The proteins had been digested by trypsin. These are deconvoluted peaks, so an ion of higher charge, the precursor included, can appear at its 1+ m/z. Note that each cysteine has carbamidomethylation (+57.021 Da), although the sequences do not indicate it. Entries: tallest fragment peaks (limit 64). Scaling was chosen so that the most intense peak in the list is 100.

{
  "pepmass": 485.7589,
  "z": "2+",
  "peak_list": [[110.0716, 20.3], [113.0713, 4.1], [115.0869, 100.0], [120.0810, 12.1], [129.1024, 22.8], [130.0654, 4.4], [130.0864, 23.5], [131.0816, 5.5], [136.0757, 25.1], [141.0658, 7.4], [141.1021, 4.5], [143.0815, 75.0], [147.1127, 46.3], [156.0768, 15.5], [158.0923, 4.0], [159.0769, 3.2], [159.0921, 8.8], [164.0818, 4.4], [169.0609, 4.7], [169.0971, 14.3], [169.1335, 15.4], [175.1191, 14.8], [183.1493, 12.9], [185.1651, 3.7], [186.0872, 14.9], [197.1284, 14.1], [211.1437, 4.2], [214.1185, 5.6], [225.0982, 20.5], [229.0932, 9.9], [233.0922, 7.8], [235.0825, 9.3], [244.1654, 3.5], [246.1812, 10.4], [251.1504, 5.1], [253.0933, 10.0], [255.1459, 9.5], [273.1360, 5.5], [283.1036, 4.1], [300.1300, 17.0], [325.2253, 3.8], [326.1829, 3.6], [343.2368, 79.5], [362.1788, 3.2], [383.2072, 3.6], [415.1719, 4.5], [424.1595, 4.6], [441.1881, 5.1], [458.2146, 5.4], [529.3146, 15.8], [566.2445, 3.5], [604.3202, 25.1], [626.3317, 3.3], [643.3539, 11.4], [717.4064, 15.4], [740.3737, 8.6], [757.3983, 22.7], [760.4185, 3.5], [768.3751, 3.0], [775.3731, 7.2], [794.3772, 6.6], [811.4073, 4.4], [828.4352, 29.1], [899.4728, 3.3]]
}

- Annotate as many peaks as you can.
  * 147.11 = y1
* 246.18 = y2
* 343.24 = y3
* 529.31 = y4
* 643.35 = y5
* 757.40 = y6
* 828.44 = y7
* 899.47 = y8
* 143.08 = b2
* 214.12 = b3
* 129.10 = y1-H2O
* 130.09 = y1-NH3
* 325.23 = y3-H2O
* 626.33 = y5-NH3
* 740.37 = y6-NH3
* 811.41 = y7-NH3
* 115.09 = a2
* 158.09 = internal AN-CO
* 169.13 = internal PV-CO
* 186.09 = internal AN
* 197.13 = internal PV
* 229.09 = internal NN
* 300.13 = internal ANN
* 383.21 = internal WPV
* 415.17 = internal NNW
* 159.09 = imm(W)

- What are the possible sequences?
  AAANNWPVK (confidence 99%)